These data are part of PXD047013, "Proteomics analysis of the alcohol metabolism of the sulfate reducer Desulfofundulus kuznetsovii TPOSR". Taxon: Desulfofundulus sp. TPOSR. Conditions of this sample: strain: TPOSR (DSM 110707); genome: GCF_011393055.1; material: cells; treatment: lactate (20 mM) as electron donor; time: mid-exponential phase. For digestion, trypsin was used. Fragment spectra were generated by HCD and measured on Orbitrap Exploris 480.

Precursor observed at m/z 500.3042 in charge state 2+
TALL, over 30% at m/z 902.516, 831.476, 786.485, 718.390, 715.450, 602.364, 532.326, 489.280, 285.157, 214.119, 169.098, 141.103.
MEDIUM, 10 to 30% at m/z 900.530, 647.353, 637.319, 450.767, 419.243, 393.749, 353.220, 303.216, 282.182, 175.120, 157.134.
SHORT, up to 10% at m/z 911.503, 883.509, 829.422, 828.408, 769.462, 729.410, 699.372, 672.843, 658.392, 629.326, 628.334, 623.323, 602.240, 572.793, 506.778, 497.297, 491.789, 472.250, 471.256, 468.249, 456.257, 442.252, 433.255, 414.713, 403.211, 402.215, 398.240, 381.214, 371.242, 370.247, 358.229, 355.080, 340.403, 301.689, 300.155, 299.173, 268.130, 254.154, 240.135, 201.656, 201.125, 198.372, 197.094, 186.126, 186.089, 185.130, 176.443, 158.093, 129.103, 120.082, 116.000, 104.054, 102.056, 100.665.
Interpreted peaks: 175.120 (y_1), 303.216 (y_2), 489.280 (y_4), 602.364 (y_5), 301.689 (y_5++), 715.450 (y_6), 358.229 (y_6++), 786.485 (y_7), 393.749 (y_7++), 900.530 (y_8), 450.767 (y_8++), 214.119 (b_2), 285.157 (b_3), 398.240 (b_4), 158.093 (y_1-NH3), 472.250 (y_4-NH3), 769.462 (y_7-NH3), 883.509 (y_8-NH3), 442.252 (y_8-NH3++), 197.094 (b_2-NH3), 268.130 (b_3-NH3), 381.214 (b_4-NH3), 186.126 (a_2), 370.247 (a_4), 491.789 (p-NH3++), 157.134 (internal AI-CO), 185.130 (internal AI), 186.089 (internal NA), 299.173 (internal NAI), 300.155 (internal IGE), 102.056 (imm E)
Leading candidate: VNAIIGEKR [99%]
Chemical formula: C43H78N14O13
Calculated mass: 998.5873 Da
Precursor error: +6.6 ppm
Observed mass: 998.594 Da
Stretches of unproven order: G6-E7